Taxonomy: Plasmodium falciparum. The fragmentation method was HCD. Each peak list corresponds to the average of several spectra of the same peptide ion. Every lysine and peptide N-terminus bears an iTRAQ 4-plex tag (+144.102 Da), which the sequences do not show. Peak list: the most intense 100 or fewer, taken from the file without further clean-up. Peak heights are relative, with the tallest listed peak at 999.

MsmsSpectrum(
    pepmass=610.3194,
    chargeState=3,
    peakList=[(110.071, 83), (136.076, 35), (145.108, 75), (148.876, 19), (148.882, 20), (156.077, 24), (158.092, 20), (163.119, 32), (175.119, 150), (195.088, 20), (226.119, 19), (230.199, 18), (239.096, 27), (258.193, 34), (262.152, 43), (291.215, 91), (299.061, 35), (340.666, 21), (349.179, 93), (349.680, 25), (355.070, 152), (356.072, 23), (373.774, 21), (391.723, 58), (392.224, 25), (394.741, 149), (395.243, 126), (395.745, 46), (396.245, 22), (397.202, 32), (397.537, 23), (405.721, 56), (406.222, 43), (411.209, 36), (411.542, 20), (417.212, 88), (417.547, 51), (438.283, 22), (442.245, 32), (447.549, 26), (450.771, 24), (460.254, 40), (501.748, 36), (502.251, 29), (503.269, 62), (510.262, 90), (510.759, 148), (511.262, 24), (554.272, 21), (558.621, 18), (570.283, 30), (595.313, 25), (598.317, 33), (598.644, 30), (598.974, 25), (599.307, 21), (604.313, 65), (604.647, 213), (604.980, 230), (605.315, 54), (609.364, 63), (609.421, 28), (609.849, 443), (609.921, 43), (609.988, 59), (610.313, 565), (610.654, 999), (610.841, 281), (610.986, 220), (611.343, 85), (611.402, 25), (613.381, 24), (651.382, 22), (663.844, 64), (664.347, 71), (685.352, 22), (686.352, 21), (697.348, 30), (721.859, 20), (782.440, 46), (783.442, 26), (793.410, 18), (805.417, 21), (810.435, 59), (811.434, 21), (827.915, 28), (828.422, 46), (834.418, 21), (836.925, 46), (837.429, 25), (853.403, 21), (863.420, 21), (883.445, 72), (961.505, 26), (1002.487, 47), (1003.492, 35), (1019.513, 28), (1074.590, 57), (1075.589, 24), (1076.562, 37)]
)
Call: SRDHGLPGYNAWRR (very likely)
Chemical formula: C77[13C]3H121N28[15N]O21
Theoretical neutral mass: 1827.9363 Da
Residues the ladder does not order: S1-D3, P7-R13
Annotated peaks:
  610.654 prec+++ 13C
  610.313 prec+++
  604.980 prec-NH3+++ 13C
  610.986 prec+++ 13C2
  604.647 prec-NH3+++
  175.119 y1
  349.179 b5++
  510.262 y8++
  110.071 immonium H
  145.108 intact tag
  664.347 y11++ 13C
  604.313 prec-H2O+++
  663.844 y11++
  503.269 b3
  810.435 b6
  405.721 b6++
  605.315 prec-NH3+++ 13C2
  1002.487 y8-NH3
  828.422 b13++ 13C
  782.440 a6
  406.222 b6++ 13C
  501.748 y8-NH3++
  136.076 immonium Y
  1003.492 y8-NH3 13C
  397.202 b6-NH3++
  697.348 b5
  502.251 y8-NH3++ 13C
  827.915 b13++
  1019.513 y8
  783.442 a6 13C
  595.313 y10++
  349.680 b5++ 13C
  685.352 y5-NH3
  811.434 b6 13C
  340.666 b5-NH3++
  158.092 y1-NH3
  793.410 b6-NH3